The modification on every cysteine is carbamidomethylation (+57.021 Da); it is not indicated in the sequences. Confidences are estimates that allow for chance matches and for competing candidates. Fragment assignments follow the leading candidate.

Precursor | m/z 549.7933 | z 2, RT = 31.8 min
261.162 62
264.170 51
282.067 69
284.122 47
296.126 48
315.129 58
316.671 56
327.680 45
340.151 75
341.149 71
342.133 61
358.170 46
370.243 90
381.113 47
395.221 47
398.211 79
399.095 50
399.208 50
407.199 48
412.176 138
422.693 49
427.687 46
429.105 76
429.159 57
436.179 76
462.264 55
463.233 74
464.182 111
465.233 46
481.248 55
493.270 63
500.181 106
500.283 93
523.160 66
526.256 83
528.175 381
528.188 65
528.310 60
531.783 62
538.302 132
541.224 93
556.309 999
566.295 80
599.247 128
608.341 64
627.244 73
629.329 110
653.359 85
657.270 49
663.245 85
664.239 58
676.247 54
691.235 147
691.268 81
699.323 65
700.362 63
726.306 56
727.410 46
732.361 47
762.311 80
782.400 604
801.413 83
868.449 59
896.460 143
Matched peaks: b3 = 370.24, b5 = 556.31, b6 = 653.36, b7 = 782.40, b5-H2O = 538.30, a5 = 528.31, internal ADP = 284.12, internal QAD = 315.13
Proposed peptide: KIQADPENAI
Conf.: 95%
Could also be: none close
PTMs: none
Elemental formula: C47H79N13O17
Monoisotopic mass: 1097.5717 Da
Error: +0.3 ppm
Explained intensity: 33%
Bond coverage: 4 of 9
Observed mass: 1097.572 Da

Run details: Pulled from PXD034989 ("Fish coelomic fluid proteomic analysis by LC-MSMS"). Proteins were cut into peptides with trypsin. MS instrument: timsTOF Pro.